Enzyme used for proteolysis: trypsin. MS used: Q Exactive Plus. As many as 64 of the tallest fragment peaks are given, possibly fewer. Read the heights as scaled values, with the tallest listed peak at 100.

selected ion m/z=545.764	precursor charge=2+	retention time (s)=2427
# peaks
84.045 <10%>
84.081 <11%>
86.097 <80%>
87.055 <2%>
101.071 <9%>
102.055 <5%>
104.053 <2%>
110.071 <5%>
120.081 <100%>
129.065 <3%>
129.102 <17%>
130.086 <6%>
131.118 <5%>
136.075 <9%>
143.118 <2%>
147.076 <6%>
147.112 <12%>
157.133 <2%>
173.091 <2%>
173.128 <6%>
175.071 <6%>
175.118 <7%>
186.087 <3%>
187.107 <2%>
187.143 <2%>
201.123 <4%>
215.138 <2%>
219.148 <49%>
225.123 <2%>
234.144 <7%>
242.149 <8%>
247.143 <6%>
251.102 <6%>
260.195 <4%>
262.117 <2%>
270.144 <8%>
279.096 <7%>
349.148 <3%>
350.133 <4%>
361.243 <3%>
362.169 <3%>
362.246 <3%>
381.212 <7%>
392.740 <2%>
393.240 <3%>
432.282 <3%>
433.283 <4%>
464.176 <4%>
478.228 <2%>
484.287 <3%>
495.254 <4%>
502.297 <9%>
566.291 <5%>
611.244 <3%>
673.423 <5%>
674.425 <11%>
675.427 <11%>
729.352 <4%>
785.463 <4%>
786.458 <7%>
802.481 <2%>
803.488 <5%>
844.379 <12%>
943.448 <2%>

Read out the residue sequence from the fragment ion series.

Charge 2+ and m/z 545.764 put the neutral mass of the precursor at 1089.513 Da.

Here is the y series, read from the C-terminus and starting from water plus a proton (19.018):
y1 147.112: +128.094 = K
y2 234.144: +87.032 = S
y3 381.212: +147.068 = F
y4 495.254: +114.042 = N
y5 566.291: +71.037 = A
y6 729.352: +163.061 = Y
y7 844.379: +115.027 = D
y8 943.448: +99.069 = V
How far from the last y ion to MH+? 147.07 = F

b ladder, read from the N-terminal end, beginning with a proton (1.007):
b2 247.143: +246.136 = a gap, perhaps F + V
b3 362.169: +115.026 = D

Result: FVDYANFSK, 1089.513 Da (calculated).

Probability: 0.99
Peak annotations: immonium F = 120.08; a2 = 219.15; y1-H2O = 129.10; y1 = 147.11; y7 = 844.38; immonium K-NH3 = 84.08; immonium Y = 136.08; y2 = 234.14; y3 = 381.21; internal DY = 279.10; y1-NH3 = 130.09; b2 = 247.14; internal DY-CO = 251.10; y5 = 566.29; y4 = 495.25; y6 = 729.35; internal DYA = 350.13; internal DYAN = 464.18; internal AN = 186.09; internal YAN = 349.15; b3 = 362.17; internal NF = 262.12; immonium N = 87.06; y4-NH3 = 478.23; y8 = 943.45